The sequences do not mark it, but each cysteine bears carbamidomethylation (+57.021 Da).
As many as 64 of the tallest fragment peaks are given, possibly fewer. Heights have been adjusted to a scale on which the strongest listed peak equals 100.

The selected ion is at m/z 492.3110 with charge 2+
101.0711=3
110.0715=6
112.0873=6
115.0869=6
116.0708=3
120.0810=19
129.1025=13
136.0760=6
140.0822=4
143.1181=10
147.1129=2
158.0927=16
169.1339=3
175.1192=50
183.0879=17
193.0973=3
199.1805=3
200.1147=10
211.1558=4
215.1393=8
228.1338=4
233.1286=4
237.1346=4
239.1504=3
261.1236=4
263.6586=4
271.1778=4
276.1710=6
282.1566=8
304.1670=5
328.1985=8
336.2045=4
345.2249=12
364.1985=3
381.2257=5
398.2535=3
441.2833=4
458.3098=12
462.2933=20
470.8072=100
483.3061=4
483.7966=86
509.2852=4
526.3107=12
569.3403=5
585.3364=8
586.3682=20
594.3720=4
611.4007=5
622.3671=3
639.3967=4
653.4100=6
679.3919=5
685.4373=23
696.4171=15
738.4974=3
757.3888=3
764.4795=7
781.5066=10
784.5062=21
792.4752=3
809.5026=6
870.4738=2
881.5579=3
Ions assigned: 175.12 y_1 +R, 345.22 y_3 +GI, 458.31 y_4 +I, 586.37 y_5 +Q, 685.44 y_6 +V, 784.51 y_7 +V, 200.11 b_1 +[Carbamyl]-R, 398.25 b_3 +VV, 526.31 b_4 +Q, 263.66 b_4++, 639.40 b_5 +I, 696.42 b_6 +G, 809.50 b_7 +I, 158.09 y_1-NH3, 271.18 y_2-NH3, 328.20 y_3-NH3, 441.28 y_4-NH3, 569.34 y_5-NH3, 282.16 b_2-NH3, 381.23 b_3-NH3, 509.29 b_4-NH3, 622.37 b_5-NH3, 679.39 b_6-NH3, 792.48 b_7-NH3, 611.40 a_5, 781.51 a_7, 483.31 precursor-H2O++, 483.80 precursor-NH3++, 228.13 VQ internal, 101.07 imm Q, 112.09 imm R-NH3
Hits: {"[Carbamyl]-RVVQIGIR": "99%"}
Calculated mass: 982.6036 Da
Precursor neutral mass: 982.607 Da
Residues the ladder does not order: none

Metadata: The sample analysed here came from Homo sapiens. Experimental condition: clinical group: histologically normal; time: adult; material: kidney; extract: basic reversed-phase peptide fractionation; method: basic reversed-phase fractionation, LTQ Orbitrap Velos; fraction: 24. Digestion of the proteins employed trypsin. How were the ions fragmented? By HCD.